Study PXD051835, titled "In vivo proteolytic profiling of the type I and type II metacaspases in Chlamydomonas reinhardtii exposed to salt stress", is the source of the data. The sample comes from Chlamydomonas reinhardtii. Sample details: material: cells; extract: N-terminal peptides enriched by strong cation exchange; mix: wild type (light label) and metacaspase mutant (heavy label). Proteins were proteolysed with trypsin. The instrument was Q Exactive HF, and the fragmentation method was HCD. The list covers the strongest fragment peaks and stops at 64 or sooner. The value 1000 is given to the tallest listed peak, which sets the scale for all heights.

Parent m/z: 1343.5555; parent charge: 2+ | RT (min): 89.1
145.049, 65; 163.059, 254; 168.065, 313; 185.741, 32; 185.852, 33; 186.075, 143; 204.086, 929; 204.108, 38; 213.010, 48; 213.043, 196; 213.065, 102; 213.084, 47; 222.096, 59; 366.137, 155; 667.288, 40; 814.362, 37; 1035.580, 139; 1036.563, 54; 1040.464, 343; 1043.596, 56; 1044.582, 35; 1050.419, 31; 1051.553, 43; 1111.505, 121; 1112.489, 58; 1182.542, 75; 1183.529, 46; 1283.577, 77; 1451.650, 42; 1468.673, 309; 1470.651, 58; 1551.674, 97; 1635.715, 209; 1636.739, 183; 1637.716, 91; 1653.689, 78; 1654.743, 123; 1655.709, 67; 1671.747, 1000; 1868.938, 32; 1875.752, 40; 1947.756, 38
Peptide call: N(HexNAc2Hex5)ATAAPEFFSEER with an M+1 precursor [very likely]
Mods: an N-glycan of composition HexNAc2Hex5 on N1 | Molecular formula: C110H169N19O58 | Explained intensity: 59% | Bonds covered: 5 of 12 | Protein match: Peptidase M28 domain-containing protein (CHLRE_02g108100v5, A0A2K3E2Q6)
Peak identities: oxonium HexNAc-2H2O = 168.065, oxonium HexNAc-H2O = 186.075, oxonium HexNAc = 204.086, oxonium HexHexNAc = 366.137, y_6 = 814.362, y_8 = 1040.464, y_9 = 1111.505, y_10 = 1182.542, y_11 = 1283.577, Y0 = 1468.673, Y1 = 1671.747